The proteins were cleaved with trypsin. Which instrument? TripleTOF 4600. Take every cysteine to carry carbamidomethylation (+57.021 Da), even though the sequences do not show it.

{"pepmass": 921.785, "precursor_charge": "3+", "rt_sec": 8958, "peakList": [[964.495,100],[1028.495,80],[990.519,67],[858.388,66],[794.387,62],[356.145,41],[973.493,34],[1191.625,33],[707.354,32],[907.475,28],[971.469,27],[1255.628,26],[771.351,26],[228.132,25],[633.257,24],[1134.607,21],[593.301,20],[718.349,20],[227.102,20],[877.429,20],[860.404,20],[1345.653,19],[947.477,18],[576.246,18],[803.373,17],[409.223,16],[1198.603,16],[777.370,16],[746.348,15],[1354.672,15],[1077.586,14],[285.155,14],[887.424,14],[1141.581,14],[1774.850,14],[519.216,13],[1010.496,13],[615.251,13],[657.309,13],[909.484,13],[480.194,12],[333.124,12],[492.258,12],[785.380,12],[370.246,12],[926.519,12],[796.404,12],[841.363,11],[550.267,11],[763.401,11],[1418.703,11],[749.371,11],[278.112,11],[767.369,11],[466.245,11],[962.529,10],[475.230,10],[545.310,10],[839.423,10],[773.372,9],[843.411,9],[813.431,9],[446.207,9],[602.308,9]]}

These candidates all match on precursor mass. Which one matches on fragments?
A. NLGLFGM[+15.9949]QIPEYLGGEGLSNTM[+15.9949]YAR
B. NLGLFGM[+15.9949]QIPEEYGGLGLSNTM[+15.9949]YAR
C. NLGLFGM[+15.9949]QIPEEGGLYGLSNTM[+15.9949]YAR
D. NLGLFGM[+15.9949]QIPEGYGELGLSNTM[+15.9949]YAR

Best fit: B
b and y ions with a match: 13 for A, 17 for B, 14 for C and 14 for D.

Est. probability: 0.99
Peaks accounted for: y3 = 409.223; y5 = 657.309; y6 = 771.351; y7 = 858.388; y8 = 971.469; y9 = 1028.495; y10 = 1141.581; y11 = 1198.603; y12 = 1255.628; y13 = 1418.703; y16++ = 887.424; b2 = 228.132; b3 = 285.155; b5 = 545.310; b7 = 749.371; b8 = 877.429; b9 = 990.519; b12 = 1345.653; y4-CH4SO = 492.258; y6-CH4SO = 707.354; y7-CH4SO = 794.387; y7-NH3 = 841.363; y8-CH4SO = 907.475; y9-CH4SO = 964.495; y9-H2O = 1010.496; y10-CH4SO = 1077.586; y11-CH4SO = 1134.607; y12-CH4SO = 1191.625; b8-CH4SO = 813.431; b8-NH3 = 860.404; b9-CH4SO = 926.519; b9-NH3 = 973.493; b17-H2O = 1774.850; internal GM[+15.9949]Q = 333.124; internal FGM[+15.9949]Q = 480.194; internal PEEY = 519.216; internal PEEYGG = 633.257